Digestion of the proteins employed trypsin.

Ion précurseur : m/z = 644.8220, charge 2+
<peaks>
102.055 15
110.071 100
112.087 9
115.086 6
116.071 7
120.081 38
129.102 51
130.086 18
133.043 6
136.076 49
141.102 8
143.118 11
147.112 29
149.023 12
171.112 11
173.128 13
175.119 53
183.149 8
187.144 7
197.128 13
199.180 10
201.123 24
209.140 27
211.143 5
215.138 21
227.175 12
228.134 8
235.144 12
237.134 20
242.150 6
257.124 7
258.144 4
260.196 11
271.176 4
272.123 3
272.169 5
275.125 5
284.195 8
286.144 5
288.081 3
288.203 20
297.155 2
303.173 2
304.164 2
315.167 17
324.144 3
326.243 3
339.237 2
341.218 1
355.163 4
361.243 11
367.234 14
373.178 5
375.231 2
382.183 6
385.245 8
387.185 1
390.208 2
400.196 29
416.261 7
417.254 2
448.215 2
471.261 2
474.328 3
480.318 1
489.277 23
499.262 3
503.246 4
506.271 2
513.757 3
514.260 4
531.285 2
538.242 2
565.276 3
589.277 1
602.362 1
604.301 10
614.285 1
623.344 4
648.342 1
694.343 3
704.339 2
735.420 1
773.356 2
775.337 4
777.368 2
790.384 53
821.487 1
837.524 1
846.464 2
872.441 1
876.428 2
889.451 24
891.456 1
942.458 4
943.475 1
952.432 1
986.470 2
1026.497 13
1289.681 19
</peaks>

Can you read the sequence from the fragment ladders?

The neutral mass of the precursor (m/z 644.8220, 2+) is 1287.629 Da.

y series, read from the C-terminus, starting from water plus a proton (19.018):
y1 175.119: +156.101 = R
y3 390.208: +215.089 = a gap, perhaps N + T, or Q + S
y4 489.277: +99.069 = V
y5 604.301: +115.024 = D
y6 790.384: +186.083 = W
y7 889.451: +99.067 = V
y8 1026.497: +137.046 = H
Spacing between the final y ion and MH+: 262.14 = a gap, perhaps V + Y

b series, N-terminal residue first, counted from a proton (1.007):
b ion 400.196: +399.189 = an unread stretch
b ion 499.262: +99.066 = V

Partial sequence: <262.14>HVWDV<215.089>R.

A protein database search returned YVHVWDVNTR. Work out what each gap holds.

262.14: YV, 262.132 by calculation
215.089: NT, 215.091 by calculation
Its calculated mass is 1287.636 Da, and the precursor gives 1287.629.

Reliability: 99%
Fragment assignments: 110.071 -> imm H, 112.087 -> imm R-NH3, 136.076 -> imm Y, 175.119 -> y1+, 235.144 -> a2+, 297.155 -> internal-VNT-H2O, 315.167 -> internal-VNT, 373.178 -> y3-NH3+, 382.183 -> b3-H2O+, 387.185 -> y6-NH3++, 390.208 -> y3+, 400.196 -> b3+, 471.261 -> y4-H2O+, 489.277 -> y4+, 499.262 -> b4+, 513.757 -> y8++, 538.242 -> internal-HVWD, 604.301 -> y5+, 773.356 -> y6-NH3+, 790.384 -> y6+, 889.451 -> y7+, 1026.497 -> y8+